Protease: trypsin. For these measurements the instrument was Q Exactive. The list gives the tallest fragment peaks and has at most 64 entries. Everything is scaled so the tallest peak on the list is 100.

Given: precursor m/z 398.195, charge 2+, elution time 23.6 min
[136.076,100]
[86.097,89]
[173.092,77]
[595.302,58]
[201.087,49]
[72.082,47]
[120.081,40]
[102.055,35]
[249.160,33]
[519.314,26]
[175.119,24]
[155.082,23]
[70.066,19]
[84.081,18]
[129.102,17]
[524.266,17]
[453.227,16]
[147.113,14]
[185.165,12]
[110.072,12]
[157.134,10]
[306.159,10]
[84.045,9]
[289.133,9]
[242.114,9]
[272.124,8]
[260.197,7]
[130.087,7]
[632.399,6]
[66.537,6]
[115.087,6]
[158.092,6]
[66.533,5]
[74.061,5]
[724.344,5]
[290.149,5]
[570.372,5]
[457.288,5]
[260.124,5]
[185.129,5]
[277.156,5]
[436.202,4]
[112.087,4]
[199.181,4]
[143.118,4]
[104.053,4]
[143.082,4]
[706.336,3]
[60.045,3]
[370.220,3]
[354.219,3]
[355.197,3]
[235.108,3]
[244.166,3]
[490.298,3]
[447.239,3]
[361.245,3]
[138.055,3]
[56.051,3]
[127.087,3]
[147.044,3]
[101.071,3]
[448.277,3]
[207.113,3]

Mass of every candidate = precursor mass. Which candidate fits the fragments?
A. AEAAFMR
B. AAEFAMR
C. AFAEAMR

A.

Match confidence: 99%
Peak identities: 84.045 = immonium E-H2O; 102.055 = immonium E; 104.053 = immonium M; 112.087 = immonium R-NH3; 120.081 = immonium F; 158.092 = y(1)-NH3; 173.092 = a(2); 175.119 = y(1); 201.087 = b(2); 272.124 = b(3); 289.133 = y(2)-NH3; 290.149 = int(AAF); 306.159 = y(2); 436.202 = y(3)-NH3; 453.227 = y(3); 524.266 = y(4); 595.302 = y(5); 706.336 = y(6)-H2O; 724.344 = y(6)